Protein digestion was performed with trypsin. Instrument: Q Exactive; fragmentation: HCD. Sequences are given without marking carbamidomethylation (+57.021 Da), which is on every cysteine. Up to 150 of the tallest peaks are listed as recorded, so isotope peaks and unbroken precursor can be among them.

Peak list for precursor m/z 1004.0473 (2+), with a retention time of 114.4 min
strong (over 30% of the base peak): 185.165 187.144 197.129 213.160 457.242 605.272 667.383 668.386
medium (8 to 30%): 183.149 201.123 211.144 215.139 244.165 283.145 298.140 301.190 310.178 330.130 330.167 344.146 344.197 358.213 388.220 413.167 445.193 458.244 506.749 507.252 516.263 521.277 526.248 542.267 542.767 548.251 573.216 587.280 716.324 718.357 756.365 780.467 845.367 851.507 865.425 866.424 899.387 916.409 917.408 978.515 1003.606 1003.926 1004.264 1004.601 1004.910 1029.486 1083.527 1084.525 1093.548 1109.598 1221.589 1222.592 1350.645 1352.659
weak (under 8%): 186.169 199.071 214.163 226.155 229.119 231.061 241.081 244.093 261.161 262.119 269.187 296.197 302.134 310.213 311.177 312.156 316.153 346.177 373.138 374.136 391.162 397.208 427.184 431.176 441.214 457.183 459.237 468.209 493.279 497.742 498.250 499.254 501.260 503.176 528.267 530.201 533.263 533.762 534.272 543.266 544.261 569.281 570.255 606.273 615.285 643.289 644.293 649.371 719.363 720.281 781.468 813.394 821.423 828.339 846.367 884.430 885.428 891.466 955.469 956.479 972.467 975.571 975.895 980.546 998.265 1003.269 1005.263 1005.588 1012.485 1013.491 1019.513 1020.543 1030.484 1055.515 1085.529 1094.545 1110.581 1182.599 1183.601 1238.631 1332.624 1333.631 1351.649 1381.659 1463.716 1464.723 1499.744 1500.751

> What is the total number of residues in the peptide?
17 residues in total.

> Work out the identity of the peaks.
{"185.165": "a2", "186.169": "a2+i", "213.160": "b2", "214.163": "b2+i", "296.197": "internal VVP", "310.178": "y2", "330.130": "internal EEA", "344.197": "internal PVF", "358.213": "internal PIF", "373.138": "internal NEE", "391.162": "internal FNE", "457.242": "y3", "458.244": "internal PVFN", "521.277": "internal PIFY", "587.280": "internal PVFNE", "667.383": "y5", "668.386": "y5+i", "716.324": "internal PVFNEE", "780.467": "y6", "781.468": "y6+i", "851.507": "y7", "980.546": "y8", "1109.598": "y9", "1238.631": "y10", "1499.744": "y12", "1500.751": "y12+i"}

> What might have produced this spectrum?
LVVPVFNEEEAIPIFYK
Estimated probability: 0.99

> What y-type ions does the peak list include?
y2, y3, y5, y6, y7, y8, y9, y10 and y12.